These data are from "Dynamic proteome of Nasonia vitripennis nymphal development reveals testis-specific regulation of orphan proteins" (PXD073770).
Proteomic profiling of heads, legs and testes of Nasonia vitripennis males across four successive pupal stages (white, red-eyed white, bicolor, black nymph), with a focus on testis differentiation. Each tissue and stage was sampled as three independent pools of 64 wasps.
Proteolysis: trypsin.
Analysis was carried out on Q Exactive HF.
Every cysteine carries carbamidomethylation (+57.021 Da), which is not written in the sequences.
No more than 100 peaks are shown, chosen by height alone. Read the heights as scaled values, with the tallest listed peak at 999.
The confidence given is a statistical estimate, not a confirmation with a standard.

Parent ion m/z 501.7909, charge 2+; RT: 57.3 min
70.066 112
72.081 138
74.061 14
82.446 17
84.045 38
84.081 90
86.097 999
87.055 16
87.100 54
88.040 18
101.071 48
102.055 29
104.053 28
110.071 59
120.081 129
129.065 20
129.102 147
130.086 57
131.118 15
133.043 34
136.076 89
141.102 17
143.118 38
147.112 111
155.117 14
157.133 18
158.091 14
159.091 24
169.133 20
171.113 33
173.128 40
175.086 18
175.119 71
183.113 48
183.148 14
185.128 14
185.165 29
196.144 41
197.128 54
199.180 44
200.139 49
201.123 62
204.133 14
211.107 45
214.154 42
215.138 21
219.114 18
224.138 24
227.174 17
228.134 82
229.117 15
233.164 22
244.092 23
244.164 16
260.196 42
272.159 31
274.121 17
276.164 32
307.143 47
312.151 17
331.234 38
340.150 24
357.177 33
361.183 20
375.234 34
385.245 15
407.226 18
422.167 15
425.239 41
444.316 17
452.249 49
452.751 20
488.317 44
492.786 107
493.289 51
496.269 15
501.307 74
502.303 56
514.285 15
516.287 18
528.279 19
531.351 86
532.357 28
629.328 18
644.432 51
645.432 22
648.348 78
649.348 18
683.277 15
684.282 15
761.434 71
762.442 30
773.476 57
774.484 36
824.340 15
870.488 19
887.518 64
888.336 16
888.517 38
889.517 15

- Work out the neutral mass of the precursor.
  Result 1001.567 Da; calc: (m/z − 1.00728) × 2.

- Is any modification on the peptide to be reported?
  Nope.

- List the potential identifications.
  QLLCLVTR
Certainty: confident

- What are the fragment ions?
  immonium L/I = 86.10; immonium V = 72.08; p-H2O(2+) = 492.79; y5 = 648.35; y6 = 761.43; y1 = 175.12; immonium L/I+i = 87.10; p-H2O(2+)+i = 493.29; a1 = 101.07; y4 = 488.32; a2 = 214.15; immonium Q-NH3 = 84.05; y3 = 375.23; immonium C(cam) = 133.04; y2 = 276.16; y6+i = 762.44; b2-H2O = 224.14; y5+i = 649.35; y1-NH3 = 158.09; immonium T = 74.06
Likely co-fragmented peptide: INELSLAIK, charge 2, m/z 500.81; its peaks: y1 = 147.11; b2 = 228.13; y2 = 260.20; y3 = 331.23; b3 = 357.18; y4 = 444.32; y5 = 531.35; y6 = 644.43; y7 = 773.48; y8 = 887.52